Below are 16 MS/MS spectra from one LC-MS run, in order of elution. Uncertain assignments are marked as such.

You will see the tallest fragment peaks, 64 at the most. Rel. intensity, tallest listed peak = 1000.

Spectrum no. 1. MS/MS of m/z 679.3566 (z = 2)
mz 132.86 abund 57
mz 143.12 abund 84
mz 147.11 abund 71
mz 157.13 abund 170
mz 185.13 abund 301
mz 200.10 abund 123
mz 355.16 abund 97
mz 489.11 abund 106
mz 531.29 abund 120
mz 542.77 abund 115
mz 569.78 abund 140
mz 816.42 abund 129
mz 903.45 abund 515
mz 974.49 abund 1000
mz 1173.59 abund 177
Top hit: AIAQASK[Formyl]EAGVER, low, 40%; none of these, low, 60%
Labelled peaks:
157.13,a2
185.13,b2
200.10,AQ internal
531.29,y5
542.77,y10-H2O 2+
816.42,y7
903.45,y8
974.49,y9
1173.59,y11

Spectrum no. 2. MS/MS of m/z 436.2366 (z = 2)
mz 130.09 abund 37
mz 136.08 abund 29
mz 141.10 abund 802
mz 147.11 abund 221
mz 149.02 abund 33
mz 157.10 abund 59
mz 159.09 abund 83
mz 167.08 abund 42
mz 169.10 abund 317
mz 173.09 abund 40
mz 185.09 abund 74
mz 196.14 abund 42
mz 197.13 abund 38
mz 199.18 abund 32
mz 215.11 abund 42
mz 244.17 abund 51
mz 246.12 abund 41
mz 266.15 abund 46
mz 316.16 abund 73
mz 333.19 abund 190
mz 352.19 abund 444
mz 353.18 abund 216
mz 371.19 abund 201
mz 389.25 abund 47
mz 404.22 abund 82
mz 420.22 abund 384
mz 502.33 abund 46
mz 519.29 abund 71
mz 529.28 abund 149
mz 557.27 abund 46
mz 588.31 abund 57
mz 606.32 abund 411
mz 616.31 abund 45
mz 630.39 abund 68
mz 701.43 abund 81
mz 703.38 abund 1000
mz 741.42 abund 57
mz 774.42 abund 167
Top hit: PAPSVSWK, high, 99%
Mods: none
Mass error: -1.5 ppm
Intensity explained: 84%
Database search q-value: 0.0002
From protein: Titin (Ttn, A2ASS6)
Residues: 21799-21806
Order taken from the database: none
Labelled peaks:
130.09,y1-NH3
141.10,a2
147.11,y1
157.10,PS-CO internal
159.09,immonium W
167.08,PS-H2O internal
169.10,b2
185.09,PS internal
266.15,b3
316.16,y2-NH3
333.19,y2
352.19,y6 2+
353.18,b4
371.19,PSVS internal
420.22,y3
519.29,y4
557.27,PSVSW internal
588.31,y5-H2O
606.32,y5
703.38,y6
774.42,y7

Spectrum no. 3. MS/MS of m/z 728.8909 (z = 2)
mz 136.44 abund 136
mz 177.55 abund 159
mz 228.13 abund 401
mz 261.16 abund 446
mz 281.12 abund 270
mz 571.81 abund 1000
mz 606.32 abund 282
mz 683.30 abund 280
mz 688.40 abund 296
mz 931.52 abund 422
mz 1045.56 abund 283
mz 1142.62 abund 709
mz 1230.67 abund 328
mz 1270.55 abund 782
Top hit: INSPNSK[Formyl]VNTLNK, fairly high, 85%; none of these, very low, 15%
Mods: formylation on K7
Mass error: -0.6 ppm
Intensity explained: 66%
From protein: Trifunctional enzyme subunit alpha, mitochondrial (Hadha, Q8BMS1)
Residues: 54-66
Order taken from the database: I1-N2, S6-K7, V8-L11, N12-K13
Labelled peaks:
228.13,b2
261.16,y2
571.81,y10 2+
606.32,y11-H2O 2+
688.40,y6
931.52,y8
1045.56,y9
1142.62,y10

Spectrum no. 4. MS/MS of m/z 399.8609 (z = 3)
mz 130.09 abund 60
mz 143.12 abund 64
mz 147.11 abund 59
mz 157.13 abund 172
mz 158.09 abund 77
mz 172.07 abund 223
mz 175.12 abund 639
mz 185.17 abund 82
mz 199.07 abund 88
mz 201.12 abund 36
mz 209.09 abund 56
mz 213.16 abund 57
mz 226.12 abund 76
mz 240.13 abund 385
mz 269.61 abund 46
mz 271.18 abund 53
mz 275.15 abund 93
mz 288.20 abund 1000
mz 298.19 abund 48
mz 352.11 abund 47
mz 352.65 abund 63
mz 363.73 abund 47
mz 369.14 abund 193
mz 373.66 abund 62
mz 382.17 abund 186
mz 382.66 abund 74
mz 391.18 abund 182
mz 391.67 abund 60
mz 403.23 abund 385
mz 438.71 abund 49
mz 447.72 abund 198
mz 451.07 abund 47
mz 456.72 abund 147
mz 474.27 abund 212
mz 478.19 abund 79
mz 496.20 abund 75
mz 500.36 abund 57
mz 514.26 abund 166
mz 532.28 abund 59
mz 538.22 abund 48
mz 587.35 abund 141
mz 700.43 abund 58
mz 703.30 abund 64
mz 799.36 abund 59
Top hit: DGIIDKEDLR with an aluminium ion in place of three protons (+23.958 Da); the site is not settled, fairly high, 90%
Labelled peaks:
158.09,y1-NH3
175.12,y1
271.18,y2-NH3
288.20,y2
391.18,y6-H2O 2+
391.67,y6-NH3 2+
403.23,y3
447.72,y7-H2O 2+
456.72,y7 2+
514.26,y4-H2O
532.28,y4
538.22,b5
799.36,y6

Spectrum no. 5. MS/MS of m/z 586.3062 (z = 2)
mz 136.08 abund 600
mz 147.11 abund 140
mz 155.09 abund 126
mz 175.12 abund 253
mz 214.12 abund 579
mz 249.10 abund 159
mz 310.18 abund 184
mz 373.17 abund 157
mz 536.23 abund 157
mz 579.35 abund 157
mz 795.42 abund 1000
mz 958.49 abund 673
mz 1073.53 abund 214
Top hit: VNYSEK[Formyl]LYK, fairly high, 90%
Mods: formylation on K6
Mass error: +4.9 ppm
Intensity explained: 83%
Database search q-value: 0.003
From protein: Nebulin (Neb, A0A571BF58)
Residues: 2746-2754
Order taken from the database: V1-N2, S4-E5, K6-L7
Labelled peaks:
136.08,immonium Y
147.11,y1
214.12,b2
310.18,y2
373.17,SEK[Formyl] internal
536.23,YSEK[Formyl] internal
579.35,y4
795.42,y6
958.49,y7

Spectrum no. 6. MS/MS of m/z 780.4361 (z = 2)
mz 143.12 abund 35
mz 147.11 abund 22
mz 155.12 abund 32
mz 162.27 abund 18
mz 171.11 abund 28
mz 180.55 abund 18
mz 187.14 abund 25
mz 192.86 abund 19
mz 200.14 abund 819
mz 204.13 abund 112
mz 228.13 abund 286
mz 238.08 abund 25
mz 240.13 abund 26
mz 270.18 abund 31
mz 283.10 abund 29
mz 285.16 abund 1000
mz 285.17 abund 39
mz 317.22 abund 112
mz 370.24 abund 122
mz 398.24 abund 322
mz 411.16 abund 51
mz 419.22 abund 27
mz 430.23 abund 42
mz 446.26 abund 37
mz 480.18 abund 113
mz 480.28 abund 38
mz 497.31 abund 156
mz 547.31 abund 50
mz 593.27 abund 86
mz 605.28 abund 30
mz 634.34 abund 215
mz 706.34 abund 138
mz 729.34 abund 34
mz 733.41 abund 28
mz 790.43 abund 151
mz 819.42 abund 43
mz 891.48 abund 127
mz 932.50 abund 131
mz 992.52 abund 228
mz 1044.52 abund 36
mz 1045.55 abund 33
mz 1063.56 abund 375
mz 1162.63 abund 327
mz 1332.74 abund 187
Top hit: [Carbamidomethyl]-AVGIVATTGVSTEIGK, medium, 65%; none of these, very low, 35%
Labelled peaks:
143.12,GI-CO internal
147.11,y1
171.11,GI internal
200.14,a2
204.13,y2
228.13,b2
270.18,VGI internal
285.16,b3
317.22,y3
370.24,a4
398.24,b4
446.26,y4
497.31,b5
547.31,y5
634.34,y6
733.41,y7
790.43,y8
891.48,y9
992.52,y10
1045.55,y11-H2O
1063.56,y11
1162.63,y12
1332.74,y14

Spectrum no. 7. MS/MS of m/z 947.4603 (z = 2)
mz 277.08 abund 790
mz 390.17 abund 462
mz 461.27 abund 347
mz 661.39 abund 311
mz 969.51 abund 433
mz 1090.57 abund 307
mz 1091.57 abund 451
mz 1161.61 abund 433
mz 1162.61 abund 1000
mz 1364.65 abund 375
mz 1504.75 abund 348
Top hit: M[Oxidation]EIDDLASNVETVSK[Formyl]AK, very low, 35%; none of these, medium, 65%
Labelled peaks:
277.08,b2
390.17,b3
461.27,y4
661.39,y6
1090.57,y10
1161.61,y11
1504.75,y14

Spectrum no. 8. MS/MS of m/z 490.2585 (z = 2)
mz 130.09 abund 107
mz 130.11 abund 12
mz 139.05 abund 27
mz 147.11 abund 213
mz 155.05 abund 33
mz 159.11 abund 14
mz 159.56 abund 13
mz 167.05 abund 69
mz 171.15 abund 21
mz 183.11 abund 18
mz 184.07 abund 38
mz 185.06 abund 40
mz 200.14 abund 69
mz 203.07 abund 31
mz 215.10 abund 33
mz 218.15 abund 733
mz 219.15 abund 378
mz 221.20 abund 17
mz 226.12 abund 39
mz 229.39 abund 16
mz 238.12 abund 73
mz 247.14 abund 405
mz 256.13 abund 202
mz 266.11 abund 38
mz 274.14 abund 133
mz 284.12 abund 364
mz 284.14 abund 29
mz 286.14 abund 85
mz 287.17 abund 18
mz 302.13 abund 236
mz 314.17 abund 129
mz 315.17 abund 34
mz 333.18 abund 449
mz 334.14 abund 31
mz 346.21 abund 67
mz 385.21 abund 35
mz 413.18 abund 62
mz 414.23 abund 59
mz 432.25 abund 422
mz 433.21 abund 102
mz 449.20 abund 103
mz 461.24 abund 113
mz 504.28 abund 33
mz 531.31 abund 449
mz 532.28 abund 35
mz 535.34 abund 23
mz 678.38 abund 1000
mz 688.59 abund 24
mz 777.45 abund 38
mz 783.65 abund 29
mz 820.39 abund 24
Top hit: [Formyl]-SSVFVVDAK, fairly high, 85%; none of these, very low, 15%
Mods: formylation on the N-terminus
Mass error: +0.2 ppm
Intensity explained: 85%
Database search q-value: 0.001
Order taken from the database: S1-S2
Labelled peaks:
130.09,y1-NH3
147.11,y1
185.06,b2-H2O
200.14,y2-H2O
203.07,b2
215.10,VD internal
218.15,y2
219.15,VF-CO internal
247.14,VF internal
274.14,a3
284.12,b3-H2O
286.14,VDA internal
302.13,b3
314.17,VVD internal
315.17,y3-H2O
333.18,y3
346.21,VFV internal
385.21,VVDA internal
414.23,y4-H2O
432.25,y4
449.20,b4
461.24,FVVD internal
531.31,y5
678.38,y6
777.45,y7

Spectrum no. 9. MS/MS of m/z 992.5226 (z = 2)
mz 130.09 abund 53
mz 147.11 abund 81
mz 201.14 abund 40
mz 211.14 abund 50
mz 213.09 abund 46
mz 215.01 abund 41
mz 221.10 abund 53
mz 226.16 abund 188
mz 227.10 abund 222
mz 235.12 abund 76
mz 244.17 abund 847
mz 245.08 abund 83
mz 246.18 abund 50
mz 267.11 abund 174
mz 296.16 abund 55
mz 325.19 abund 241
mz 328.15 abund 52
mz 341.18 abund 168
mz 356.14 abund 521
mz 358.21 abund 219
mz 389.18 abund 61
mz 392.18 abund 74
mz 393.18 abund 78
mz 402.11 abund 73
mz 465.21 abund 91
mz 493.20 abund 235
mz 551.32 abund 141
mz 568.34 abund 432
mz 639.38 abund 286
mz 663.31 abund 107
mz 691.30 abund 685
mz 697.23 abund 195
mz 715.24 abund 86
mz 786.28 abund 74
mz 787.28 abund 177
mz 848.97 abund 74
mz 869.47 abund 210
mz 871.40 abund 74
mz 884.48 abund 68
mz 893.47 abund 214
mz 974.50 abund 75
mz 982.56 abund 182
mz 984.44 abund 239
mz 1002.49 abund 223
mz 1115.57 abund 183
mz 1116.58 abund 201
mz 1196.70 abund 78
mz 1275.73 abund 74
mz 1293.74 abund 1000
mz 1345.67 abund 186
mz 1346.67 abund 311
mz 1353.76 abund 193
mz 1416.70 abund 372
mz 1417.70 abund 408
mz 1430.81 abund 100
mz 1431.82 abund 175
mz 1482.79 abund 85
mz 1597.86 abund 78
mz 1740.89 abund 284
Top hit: [Formyl]-VAPEEHPTLLTEAPLNPK, fairly high, 85%; none of these, very low, 15%
Mods: formylation on the N-terminus
Mass error: -0.3 ppm
Intensity explained: 79%
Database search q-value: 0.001
Order taken from the database: V1-A2, T8-L9, T11-E12, P14-L15
Labelled peaks:
130.09,y1-NH3
147.11,y1
211.14,PL internal
226.16,y2-H2O
227.10,PE internal
235.12,HP internal
244.17,y2
267.11,EH internal
296.16,b3
325.19,PLN internal
341.18,y3-NH3
356.14,PEE internal
358.21,y3
465.21,EHPT internal
493.20,PEEH internal
551.32,y5-NH3
568.34,y5
639.38,y6
663.31,a6
691.30,b6
869.47,y8
871.40,b8-H2O
884.48,y16-H2O 2+
893.47,y16 2+
974.50,a9
982.56,y9
1002.49,b9
1115.57,b10
1116.58,b10 isotope
1196.70,y11
1275.73,y12-H2O
1293.74,y12
1345.67,b12
1416.70,b13
1417.70,b13 isotope
1430.81,y13
1740.89,b16

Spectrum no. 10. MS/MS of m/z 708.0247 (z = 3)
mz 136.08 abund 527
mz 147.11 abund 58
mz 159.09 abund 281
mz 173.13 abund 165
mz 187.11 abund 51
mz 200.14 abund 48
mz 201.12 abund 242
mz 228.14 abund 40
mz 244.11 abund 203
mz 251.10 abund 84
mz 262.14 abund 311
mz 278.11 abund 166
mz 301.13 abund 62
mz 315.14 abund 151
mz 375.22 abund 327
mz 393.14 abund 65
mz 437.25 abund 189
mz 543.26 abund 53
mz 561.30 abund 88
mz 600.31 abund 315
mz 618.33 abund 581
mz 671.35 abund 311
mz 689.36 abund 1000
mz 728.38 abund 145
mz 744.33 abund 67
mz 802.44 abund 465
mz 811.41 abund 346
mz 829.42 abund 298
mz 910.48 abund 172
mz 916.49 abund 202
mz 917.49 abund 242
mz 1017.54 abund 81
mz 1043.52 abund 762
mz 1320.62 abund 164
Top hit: SLVHYAGTVDYNIAGWLDK, high, 99%
Mods: none
Mass error: -0.4 ppm
Intensity explained: 93%
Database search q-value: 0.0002
Order taken from the database: S1-L2, V3-H4, V9-D10
Labelled peaks:
136.08,immonium Y
147.11,y1
159.09,immonium W
173.13,a2
200.14,NI-CO internal
201.12,b2
228.14,NI internal
244.11,GW internal
262.14,y2
278.11,YN internal
301.13,HY internal
315.14,AGW internal
375.22,y3
393.14,DYN internal
437.25,b4
561.30,y4
600.31,b5
618.33,y5
671.35,b6
689.36,y6
728.38,b7
802.44,y7
811.41,b8-H2O
829.42,b8
910.48,b9-H2O
916.49,y8
1043.52,b10
1320.62,b12

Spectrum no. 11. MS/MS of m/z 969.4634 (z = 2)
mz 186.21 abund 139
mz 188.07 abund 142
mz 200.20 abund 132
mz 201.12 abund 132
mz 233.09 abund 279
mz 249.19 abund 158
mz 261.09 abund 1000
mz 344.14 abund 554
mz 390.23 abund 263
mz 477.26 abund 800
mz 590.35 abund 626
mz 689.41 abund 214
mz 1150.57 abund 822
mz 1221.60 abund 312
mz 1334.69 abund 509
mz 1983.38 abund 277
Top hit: MEIDDLASNMEVISK[Formyl]SK, fairly high, 85%; none of these, very low, 15%
Mods: formylation on K15
Mass error: +0.0 ppm
Intensity explained: 87%
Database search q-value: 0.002
From protein: Myosin-1 (Myh1, Q5SX40)
Residues: 1233-1249
Order taken from the database: M1-E2, I3-D5, S8-E11, K15-K17
Labelled peaks:
201.12,IS internal
233.09,a2
261.09,b2
344.14,IDD internal
390.23,y3
477.26,y4
590.35,y5
689.41,y6
1150.57,y10
1221.60,y11
1334.69,y12

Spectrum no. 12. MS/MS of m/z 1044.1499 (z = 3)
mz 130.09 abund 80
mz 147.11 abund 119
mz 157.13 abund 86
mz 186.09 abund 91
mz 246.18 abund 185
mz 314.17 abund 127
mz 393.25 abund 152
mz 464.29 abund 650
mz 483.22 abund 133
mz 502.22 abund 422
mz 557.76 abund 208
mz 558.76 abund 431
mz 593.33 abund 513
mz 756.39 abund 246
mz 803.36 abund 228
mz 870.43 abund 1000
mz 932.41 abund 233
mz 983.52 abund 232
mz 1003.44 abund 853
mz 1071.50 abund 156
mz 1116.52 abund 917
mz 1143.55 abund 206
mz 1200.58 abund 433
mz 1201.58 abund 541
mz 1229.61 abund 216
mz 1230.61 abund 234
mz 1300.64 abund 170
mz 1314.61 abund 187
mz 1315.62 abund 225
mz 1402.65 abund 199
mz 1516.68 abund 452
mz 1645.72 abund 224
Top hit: [Carbamidomethyl]-MKEEEVEALLAGQEDSNGC[Carbamidomethyl]INYEAFVK, very low, 25%; MKE[Carbamidomethyl]EEVEALLAGQEDSNGC[Carbamidomethyl]INYEAFVK, very low, 10%; MKEE[Carbamidomethyl]EVEALLAGQEDSNGC[Carbamidomethyl]INYEAFVK, very low, 10%; MKEEE[Carbamidomethyl]VEALLAGQEDSNGC[Carbamidomethyl]INYEAFVK, very low, 10%; none of these, low, 45%
Labelled peaks (best match):
130.09,y1-NH3
147.11,y1
186.09,GQ internal
246.18,y2
314.17,EAL internal
393.25,y3
464.29,y4
502.22,b8 2+
558.76,b9 2+
593.33,y5
756.39,y6
803.36,b6
870.43,y7
932.41,b7
983.52,y8
1003.44,b8
1116.52,b9
1143.55,y9
1200.58,y10
1201.58,y10 isotope
1229.61,b10
1230.61,b10 isotope
1300.64,b11
1314.61,y11
1315.62,y11 isotope
1516.68,y13
1645.72,y14

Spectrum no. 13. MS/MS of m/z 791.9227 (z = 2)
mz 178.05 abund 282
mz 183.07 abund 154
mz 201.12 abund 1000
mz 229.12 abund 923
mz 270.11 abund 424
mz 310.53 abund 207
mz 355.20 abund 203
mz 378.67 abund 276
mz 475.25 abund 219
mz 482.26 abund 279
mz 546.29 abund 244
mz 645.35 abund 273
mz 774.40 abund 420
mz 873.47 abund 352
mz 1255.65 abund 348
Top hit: DIVPGDIVEVAVGD[Carbamidomethyl]K, medium, 65%; none of these, very low, 35%
Labelled peaks:
201.12,a2
229.12,b2
270.11,PGD internal
475.25,y4
482.26,b5
546.29,y5
645.35,y6
774.40,y7
873.47,y8
1255.65,y12

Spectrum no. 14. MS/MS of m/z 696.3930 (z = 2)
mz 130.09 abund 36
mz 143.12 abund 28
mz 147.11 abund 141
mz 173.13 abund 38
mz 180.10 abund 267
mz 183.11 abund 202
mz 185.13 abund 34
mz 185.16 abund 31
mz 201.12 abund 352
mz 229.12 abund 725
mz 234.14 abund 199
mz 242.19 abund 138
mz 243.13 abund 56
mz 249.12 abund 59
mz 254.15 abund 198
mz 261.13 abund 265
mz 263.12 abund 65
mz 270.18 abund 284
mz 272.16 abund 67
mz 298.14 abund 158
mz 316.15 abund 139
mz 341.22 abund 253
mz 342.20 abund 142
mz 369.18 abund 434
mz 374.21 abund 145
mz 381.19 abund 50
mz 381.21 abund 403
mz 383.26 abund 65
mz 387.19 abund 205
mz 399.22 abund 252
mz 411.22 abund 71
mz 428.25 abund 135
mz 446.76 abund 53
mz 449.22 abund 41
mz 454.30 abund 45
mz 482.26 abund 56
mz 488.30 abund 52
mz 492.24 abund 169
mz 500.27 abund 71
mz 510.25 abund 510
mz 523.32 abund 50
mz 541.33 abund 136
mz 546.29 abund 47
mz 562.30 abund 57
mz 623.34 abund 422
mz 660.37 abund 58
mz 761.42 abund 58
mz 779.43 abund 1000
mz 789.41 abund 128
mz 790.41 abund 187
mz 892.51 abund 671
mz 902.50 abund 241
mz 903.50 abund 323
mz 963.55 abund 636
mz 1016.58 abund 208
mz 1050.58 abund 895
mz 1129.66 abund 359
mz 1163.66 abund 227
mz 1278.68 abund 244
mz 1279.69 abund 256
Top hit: IDLSAIK[Formyl]IEFSK, fairly high, 90%
Mods: formylation on K7
Mass error: +0.5 ppm
Intensity explained: 73%
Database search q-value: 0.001
From protein: Myosin light chain 1/3, skeletal muscle isoform (Myl1, P05977)
Residues: 32-43
Order taken from the database: none
Labelled peaks:
130.09,y1-NH3
147.11,y1
185.13,AI internal
201.12,a2
229.12,b2
234.14,y2
242.19,IK[Formyl]-CO internal
243.13,IE internal
254.15,LSA-H2O internal
270.18,IK[Formyl] internal
272.16,LSA internal
298.14,DLS-H2O internal
316.15,DLS internal
341.22,AIK[Formyl] internal
342.20,b3
381.21,y3
383.26,IK[Formyl]I internal
387.19,DLSA internal
399.22,K[Formyl]IE internal
411.22,b4-H2O
428.25,SAIK[Formyl] internal
446.76,y7 2+
454.30,AIK[Formyl]I internal
482.26,b5-H2O
492.24,y4-H2O
500.27,b5
510.25,y4
546.29,K[Formyl]IEF internal
623.34,y5
761.42,y6-H2O
779.43,y6
892.51,y7
963.55,y8
1050.58,y9
1163.66,y10
1278.68,y11
1279.69,y11 isotope

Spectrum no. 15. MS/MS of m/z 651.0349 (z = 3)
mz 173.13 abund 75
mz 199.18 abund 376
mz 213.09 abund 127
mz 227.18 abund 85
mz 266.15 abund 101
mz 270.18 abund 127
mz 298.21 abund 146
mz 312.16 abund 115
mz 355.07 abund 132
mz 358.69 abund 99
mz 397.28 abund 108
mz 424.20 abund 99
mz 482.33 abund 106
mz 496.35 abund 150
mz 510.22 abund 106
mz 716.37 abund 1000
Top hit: LIAVVVPDVESLPSWAQK, fairly high, 90%
Mods: none
Mass error: +0.1 ppm
Intensity explained: 79%
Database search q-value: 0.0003
From protein: Long-chain-fatty-acid--CoA ligase 1 (Acsl1, P41216)
Residues: 598-615
Order taken from the database: V6-L12, P13-K18
Labelled peaks:
199.18,a2
213.09,PD internal
227.18,b2
270.18,AVV internal
298.21,b3
312.16,VPD internal
358.69,y6 2+
397.28,b4
496.35,b5
716.37,y6

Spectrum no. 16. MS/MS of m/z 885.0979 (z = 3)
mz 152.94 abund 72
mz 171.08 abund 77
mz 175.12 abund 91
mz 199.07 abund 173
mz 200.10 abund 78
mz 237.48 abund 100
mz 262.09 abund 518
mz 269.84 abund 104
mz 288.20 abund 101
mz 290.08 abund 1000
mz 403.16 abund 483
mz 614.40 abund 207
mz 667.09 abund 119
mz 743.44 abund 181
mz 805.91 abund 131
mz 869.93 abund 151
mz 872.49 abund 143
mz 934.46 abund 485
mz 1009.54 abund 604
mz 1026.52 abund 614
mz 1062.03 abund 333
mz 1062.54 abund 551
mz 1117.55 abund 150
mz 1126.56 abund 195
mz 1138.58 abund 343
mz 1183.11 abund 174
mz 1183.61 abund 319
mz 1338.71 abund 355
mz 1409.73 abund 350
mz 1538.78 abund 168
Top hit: C[Carbamidomethyl]ELQAALEEAEASLEHEEGK[Formyl]ILR, low, 45%; C[Carbamidomethyl]EIQAALEEAEASLEHEEGK[Formyl]ILR, low, 45%
Labelled peaks (best match):
175.12,y1
200.10,QA internal
262.09,a2
288.20,y2
290.08,b2
403.16,b3
614.40,y5
743.44,y6
869.93,y15 2+
872.49,y7
934.46,y16 2+
1009.54,y8
1026.52,y18 2+
1062.03,y19 2+
1062.54,y19 2+ isotope
1117.55,y20-NH3 2+
1138.58,y9
1338.71,y11
1409.73,y12
1538.78,y13

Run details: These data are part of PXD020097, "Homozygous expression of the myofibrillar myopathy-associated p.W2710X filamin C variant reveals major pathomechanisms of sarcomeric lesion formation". The sample comes from Mus musculus. Laser microdissection of type I and II soleus fiber sarcoplasm; formic acid lysis, reduction/alkylation, tryptic digestion; ~200 ng peptides on UltiMate 3000 nano LC coupled to Q Exactive, label-free DDA; Mascot search, spectral counting. Experimental condition: material: soleus muscle fiber sarcoplasm, laser-microdissected; extract: tryptic digest. enzyme=trypsin. Instrument used: Q Exactive.